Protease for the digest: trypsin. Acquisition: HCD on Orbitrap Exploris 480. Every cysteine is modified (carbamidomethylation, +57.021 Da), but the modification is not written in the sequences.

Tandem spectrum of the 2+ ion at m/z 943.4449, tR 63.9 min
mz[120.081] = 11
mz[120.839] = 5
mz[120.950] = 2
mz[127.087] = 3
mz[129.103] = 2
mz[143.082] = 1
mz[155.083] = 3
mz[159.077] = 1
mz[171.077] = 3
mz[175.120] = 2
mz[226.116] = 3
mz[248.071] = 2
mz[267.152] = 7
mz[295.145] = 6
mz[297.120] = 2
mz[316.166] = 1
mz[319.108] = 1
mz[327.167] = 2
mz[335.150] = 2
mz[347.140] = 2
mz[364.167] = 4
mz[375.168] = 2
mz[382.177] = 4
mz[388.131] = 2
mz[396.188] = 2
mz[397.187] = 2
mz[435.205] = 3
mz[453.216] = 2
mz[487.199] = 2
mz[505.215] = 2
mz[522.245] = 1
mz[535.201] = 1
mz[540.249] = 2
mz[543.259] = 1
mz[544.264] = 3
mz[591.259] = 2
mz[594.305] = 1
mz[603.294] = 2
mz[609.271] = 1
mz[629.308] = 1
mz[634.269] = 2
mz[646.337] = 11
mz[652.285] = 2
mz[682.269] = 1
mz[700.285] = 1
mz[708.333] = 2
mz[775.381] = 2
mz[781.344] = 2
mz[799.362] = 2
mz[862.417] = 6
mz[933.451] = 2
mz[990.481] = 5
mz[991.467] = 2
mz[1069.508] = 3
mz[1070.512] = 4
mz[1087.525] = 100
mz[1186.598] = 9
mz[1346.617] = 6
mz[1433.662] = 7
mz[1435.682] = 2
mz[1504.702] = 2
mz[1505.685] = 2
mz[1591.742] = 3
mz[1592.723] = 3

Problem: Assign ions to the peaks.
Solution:
mz,ion
175.120,y1 +R
335.150,y2 +C
646.337,y5 +PTL
775.381,y6 +E
862.417,y7 +S
933.451,y8 +A
990.481,y9 +G
1087.525,y10 +P
544.264,y10 2+
1186.598,y11 +V
1346.617,y12 +C
1433.662,y13 +S
1504.702,y14 +A
1591.742,y15 +S
295.145,b2 +FF
382.177,b3 +S
453.216,b4 +A
540.249,b5 +S
700.285,b6 +C
629.308,y5-NH3
1069.508,y10-H2O
1070.512,y10-NH3
708.333,y13-H2O 2+
364.167,b3-H2O
435.205,b4-H2O
522.245,b5-H2O
682.269,b6-H2O
781.344,b7-H2O
267.152,a2
127.087,internal PG-CO
155.083,internal PG
159.077,internal SA
248.071,internal SC
319.108,internal ASC
347.140,internal SCV
120.081,imm. F

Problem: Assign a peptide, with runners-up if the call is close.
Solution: FFSASCVPGASEPTLCR
Confidence: fairly confident, 90%
Lower-ranked matches: -

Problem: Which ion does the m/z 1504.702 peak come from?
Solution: It is y14 at m/z 1504.702: the last 14 residues (ASCVPGASEPTLCR), charge 1+.

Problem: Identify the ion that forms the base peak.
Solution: Assignment for m/z 1087.525: y10, i.e. the last 10 residues (PGASEPTLCR), charge 1+.

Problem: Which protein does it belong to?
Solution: Serotransferrin (TF, A0A6J0T3Z2, Pogona vitticeps), residues 170 to 186; the same sequence is also encoded elsewhere (other genes: 1).